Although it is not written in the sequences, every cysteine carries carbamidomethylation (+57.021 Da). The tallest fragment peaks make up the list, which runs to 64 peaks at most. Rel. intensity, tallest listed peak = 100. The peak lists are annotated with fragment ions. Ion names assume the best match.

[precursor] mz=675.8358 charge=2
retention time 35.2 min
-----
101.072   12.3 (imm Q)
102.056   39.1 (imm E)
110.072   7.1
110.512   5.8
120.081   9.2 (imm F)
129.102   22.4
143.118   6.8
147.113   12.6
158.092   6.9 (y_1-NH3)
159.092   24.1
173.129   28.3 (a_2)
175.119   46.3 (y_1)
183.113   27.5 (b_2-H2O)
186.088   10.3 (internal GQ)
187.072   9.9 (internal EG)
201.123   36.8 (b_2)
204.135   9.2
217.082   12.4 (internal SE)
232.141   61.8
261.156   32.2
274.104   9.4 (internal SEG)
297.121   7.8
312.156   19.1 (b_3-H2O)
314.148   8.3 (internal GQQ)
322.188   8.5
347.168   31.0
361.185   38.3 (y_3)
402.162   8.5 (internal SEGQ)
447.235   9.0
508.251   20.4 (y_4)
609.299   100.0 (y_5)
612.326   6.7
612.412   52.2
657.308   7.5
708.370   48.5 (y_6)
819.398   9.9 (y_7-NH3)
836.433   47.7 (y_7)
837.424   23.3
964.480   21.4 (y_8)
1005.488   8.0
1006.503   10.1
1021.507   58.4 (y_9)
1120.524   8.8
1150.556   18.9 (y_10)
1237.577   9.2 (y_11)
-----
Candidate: LSEGQQVTFGER
Confidence in the match: very high, 99%
Modifications: none
Chemical formula: C57H91N17O21
Calculated monoisotopic mass: 1349.6575 Da
Matched intensity: 65%
Bond coverage: 10 of 11
Precursor neutral mass: 1349.657 Da
Order taken from the database: G10-E11

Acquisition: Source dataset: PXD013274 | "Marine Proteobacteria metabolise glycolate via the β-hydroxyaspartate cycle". Biological source: Paracoccus denitrificans PD1222. Sample details: strain: PD1222; material: cells; time: mid-exponential phase; extract: SDS lysate, tryptic peptides (SP3). Proteins were proteolysed with trypsin. What were the spectra measured on? Q Exactive.